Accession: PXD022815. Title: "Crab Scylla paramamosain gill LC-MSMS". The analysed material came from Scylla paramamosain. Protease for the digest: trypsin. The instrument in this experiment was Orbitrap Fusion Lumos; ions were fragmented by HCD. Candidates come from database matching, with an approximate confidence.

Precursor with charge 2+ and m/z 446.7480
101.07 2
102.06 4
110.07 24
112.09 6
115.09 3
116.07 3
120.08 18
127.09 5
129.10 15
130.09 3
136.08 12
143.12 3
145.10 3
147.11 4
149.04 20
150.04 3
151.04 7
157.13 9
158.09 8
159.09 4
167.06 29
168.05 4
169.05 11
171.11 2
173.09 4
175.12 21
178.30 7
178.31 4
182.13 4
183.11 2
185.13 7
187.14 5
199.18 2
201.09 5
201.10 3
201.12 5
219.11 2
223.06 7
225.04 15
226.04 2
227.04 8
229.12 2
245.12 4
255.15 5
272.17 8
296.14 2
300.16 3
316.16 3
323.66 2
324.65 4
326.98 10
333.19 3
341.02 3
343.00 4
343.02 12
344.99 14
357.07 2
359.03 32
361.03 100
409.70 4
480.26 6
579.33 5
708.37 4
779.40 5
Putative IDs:
- IAEVFASR: confident
Precursor mass error: +0.0 ppm; From protein: RCC1-like domain-containing protein (O3P69_008695, A0AAW0SMC0); Position in protein: 239-246; Order taken from the database: A6-S7
Peak annotations:
m/z 102.06: imm. E
m/z 112.09: imm. R-NH3
m/z 120.08: imm. F
m/z 157.13: a2
m/z 158.09: y1-NH3
m/z 175.12: y1
m/z 185.13: b2
m/z 245.12: y2-NH3
m/z 316.16: y3-NH3
m/z 333.19: y3
m/z 480.26: y4
m/z 579.33: y5
m/z 708.37: y6
m/z 779.40: y7